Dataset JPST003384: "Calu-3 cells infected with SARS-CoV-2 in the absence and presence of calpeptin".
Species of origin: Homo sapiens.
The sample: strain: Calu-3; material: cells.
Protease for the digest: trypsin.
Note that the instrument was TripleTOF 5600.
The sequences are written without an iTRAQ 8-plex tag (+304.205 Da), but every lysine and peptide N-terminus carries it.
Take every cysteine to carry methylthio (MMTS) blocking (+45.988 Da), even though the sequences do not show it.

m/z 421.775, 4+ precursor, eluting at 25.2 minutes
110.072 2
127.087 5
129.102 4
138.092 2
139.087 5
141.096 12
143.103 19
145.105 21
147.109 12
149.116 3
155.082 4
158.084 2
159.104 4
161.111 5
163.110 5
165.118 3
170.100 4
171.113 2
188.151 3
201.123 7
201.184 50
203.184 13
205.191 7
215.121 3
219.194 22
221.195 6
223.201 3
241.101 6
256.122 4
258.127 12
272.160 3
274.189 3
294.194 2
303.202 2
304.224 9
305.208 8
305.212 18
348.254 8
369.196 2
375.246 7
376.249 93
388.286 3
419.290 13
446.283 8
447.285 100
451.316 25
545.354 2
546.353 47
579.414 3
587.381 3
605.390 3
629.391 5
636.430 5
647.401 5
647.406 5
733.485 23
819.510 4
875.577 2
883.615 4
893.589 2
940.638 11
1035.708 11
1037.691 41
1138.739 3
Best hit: AAVTPGKK
Confidence: very strong, 99%
Modified residues: only the fixed ones; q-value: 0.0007; Source protein: Nucleolin (NCL, P19338); Position in protein: 81-88; Taxon: Homo sapiens; Observed mass: 1683.071 Da; Stretches of unproven order: none
Annotation:
110.072 2 unknown
127.087 5 internal PG-CO
129.102 4 unknown
138.092 2 unknown
139.087 5 unknown
141.096 12 unknown
143.103 19 unknown
145.105 21 unknown
147.109 12 unknown
149.116 3 unknown
155.082 4 internal PG
158.084 2 unknown
159.104 4 unknown
161.111 5 unknown
163.110 5 unknown
165.118 3 unknown
170.100 4 unknown
171.113 2 internal AV
188.151 3 unknown
201.123 7 internal VT
201.184 50 unknown
203.184 13 unknown
205.191 7 unknown
215.121 3 unknown
219.194 22 unknown
221.195 6 unknown
223.201 3 unknown
241.101 6 unknown
256.122 4 unknown
258.127 12 unknown
272.160 3 internal AVT
274.189 3 unknown
294.194 2 unknown
303.202 2 unknown
304.224 9 unknown
305.208 8 unknown
305.212 18 intact tag
348.254 8 a1
369.196 2 unknown
375.246 7 unknown
376.249 93 b1
388.286 3 unknown
419.290 13 a2
446.283 8 unknown
447.285 100 b2
451.316 25 y1
545.354 2 unknown
546.353 47 b3
579.414 3 unknown
587.381 3 internal PGK
605.390 3 unknown
629.391 5 b4-H2O
636.430 5 unknown
647.401 5 b4
647.406 5 unknown
733.485 23 unknown
819.510 4 unknown
875.577 2 unknown
883.615 4 y2
893.589 2 unknown
940.638 11 y3
1035.708 11 unknown
1037.691 41 y4
1138.739 3 y5